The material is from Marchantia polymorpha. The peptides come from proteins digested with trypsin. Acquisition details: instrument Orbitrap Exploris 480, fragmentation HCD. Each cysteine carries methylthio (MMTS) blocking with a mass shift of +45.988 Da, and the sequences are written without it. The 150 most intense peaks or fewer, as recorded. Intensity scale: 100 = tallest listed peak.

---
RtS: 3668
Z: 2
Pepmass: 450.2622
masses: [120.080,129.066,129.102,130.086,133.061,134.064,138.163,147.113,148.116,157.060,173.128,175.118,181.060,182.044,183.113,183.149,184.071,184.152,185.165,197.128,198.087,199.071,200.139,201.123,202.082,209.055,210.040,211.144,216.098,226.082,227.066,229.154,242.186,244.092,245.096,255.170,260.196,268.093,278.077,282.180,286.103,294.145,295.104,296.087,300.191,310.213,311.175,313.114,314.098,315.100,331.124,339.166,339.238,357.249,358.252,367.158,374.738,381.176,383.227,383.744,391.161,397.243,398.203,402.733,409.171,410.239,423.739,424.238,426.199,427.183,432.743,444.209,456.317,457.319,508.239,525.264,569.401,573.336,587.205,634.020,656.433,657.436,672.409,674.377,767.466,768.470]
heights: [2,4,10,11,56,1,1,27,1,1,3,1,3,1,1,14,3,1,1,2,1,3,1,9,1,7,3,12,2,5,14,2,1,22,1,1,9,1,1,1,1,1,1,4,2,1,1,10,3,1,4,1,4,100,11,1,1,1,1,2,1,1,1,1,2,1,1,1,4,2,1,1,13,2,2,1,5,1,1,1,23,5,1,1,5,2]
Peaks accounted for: 147.113 y1, 260.196 y2, 357.249 y3, 456.317 y4, 569.401 y5, 656.433 y6, 244.092 b2, 331.124 b3, 444.209 b4, 129.102 y1-H2O, 130.086 y1-NH3, 242.186 y2-H2O, 339.238 y3-H2O, 767.466 y7-NH3, 383.744 y7-H2O²⁺, 226.082 b2-H2O, 227.066 b2-NH3, 313.114 b3-H2O, 314.098 b3-NH3, 426.199 b4-H2O, 427.183 b4-NH3, 525.264 b5-H2O, 216.098 a2, 173.128 internal SL-CO, 183.113 internal SL-H2O, 183.149 internal PL-CO, 197.128 internal VP, 201.123 internal SL, 211.144 internal PL, 282.180 internal SLV-H2O, 300.191 internal SLV, 310.213 internal LVP, 397.243 internal SLVP, 148.116 y1 iso1, 184.152 internal PL-CO iso1, 245.096 b2 iso1, 315.100 b3-NH3 iso1, 358.252 y3 iso1, 457.319 y4 iso1, 657.436 y6 iso1, 768.470 y7-NH3 iso1
Peptide: DQSLVPLK (confidence 0.99)
Calculated monoisotopic mass: 898.5124 Da
Precursor mass error: -2.8 ppm
Backbone bonds with an ion: 6 of 7
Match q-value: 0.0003
Protein match: Bms1-type G domain-containing protein (AXG93_3265s1030, A0A176VMA5)
Measured neutral mass: 898.510 Da
Stretches of unproven order: D1-Q2